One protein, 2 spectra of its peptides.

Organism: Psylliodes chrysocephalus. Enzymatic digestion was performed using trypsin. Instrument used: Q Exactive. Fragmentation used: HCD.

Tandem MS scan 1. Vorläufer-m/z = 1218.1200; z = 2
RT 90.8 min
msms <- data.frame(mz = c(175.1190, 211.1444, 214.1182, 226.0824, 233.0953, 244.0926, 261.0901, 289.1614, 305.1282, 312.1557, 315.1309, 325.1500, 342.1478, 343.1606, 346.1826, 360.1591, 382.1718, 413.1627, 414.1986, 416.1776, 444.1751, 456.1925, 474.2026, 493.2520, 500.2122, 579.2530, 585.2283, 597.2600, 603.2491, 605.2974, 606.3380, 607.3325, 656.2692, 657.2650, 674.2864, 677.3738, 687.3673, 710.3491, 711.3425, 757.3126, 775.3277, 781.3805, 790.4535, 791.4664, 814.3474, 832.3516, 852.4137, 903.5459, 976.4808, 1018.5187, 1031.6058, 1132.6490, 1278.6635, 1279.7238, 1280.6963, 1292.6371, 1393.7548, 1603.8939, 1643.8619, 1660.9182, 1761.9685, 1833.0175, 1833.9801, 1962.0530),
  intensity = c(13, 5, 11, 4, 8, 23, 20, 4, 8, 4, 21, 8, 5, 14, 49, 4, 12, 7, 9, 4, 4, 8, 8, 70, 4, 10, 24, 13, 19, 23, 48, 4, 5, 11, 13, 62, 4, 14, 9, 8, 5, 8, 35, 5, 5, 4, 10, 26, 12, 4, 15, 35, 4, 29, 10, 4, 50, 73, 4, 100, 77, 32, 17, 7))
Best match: EMVNEATGPINFTQLLALFGNR [99%]
Ions assigned: y1 = 175.1190; int PI = 211.1444; int VN = 214.1182; int NE-H2O = 226.0824; a2 = 233.0953; int NE = 244.0926; b2 = 261.0901; y2 = 289.1614; int NEA = 315.1309; int VNE-H2O = 325.1500; b3-H2O = 342.1478; int VNE = 343.1606; y3 = 346.1826; b3 = 360.1591; int VNEA = 414.1986; int NEAT = 416.1776; b4-H2O = 456.1925; b4 = 474.2026; y4 = 493.2520; b5-H2O = 585.2283; b5 = 603.2491; y5 = 606.3380; b6-H2O = 656.2692; b6-NH3 = 657.2650; b6 = 674.2864; y6 = 677.3738; b7-H2O = 757.3126; b7 = 775.3277; y7 = 790.4535; b8-H2O = 814.3474; b8 = 832.3516; y8 = 903.5459; y9 = 1031.6058; y10 = 1132.6490; y11 = 1279.7238; y12 = 1393.7548; y14 = 1603.8939; y15 = 1660.9182; y16 = 1761.9685; y17 = 1833.0175; y18 = 1962.0530

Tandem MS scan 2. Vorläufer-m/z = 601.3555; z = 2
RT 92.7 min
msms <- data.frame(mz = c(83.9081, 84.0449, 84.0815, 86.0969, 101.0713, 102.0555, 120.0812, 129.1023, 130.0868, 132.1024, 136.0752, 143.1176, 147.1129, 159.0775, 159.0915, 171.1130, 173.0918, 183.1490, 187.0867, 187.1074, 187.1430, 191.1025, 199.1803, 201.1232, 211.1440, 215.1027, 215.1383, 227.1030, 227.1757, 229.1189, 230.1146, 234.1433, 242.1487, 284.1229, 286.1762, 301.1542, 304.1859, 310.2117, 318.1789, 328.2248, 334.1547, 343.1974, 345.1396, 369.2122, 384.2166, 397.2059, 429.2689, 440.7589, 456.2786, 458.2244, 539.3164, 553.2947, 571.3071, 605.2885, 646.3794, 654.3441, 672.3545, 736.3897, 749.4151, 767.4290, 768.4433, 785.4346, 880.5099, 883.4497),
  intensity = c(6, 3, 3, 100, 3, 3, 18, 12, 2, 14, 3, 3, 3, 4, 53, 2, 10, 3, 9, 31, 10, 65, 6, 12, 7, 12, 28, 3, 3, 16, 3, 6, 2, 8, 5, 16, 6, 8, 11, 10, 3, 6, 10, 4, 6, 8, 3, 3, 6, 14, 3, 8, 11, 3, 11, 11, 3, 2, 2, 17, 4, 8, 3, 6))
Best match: IDTGALITLLTA [95%]
Ions assigned: immonium L/I = 86.0969; int TG = 159.0775; y2-H2O = 173.0918; int IT-CO = 187.1430; y2 = 191.1025; int LI-CO = 199.1803; a2 = 201.1232; int IT = 215.1383; int LI = 227.1757; b2 = 229.1189; int TGA = 230.1146; int GAL = 242.1487; y3-H2O = 286.1762; y3 = 304.1859; int LIT-H2O = 310.2117; int LIT = 328.2248; int TGAL = 343.1974; int DTGA = 345.1396; int TLLT = 429.2689; b5 = 458.2244; b6-H2O = 553.2947; b6 = 571.3071; b8-H2O = 767.4290; b8 = 785.4346; b9-H2O = 880.5099

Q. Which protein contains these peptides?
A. EF-hand domain-containing protein (PSYICH_LOCUS14767, A0A9P0D530).

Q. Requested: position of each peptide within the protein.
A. EMVNEATGPINFTQLLALFGNR (95-116), IDTGALITLLTA (178-189).

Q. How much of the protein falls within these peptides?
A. 17% of the protein: 34 of 198 residues.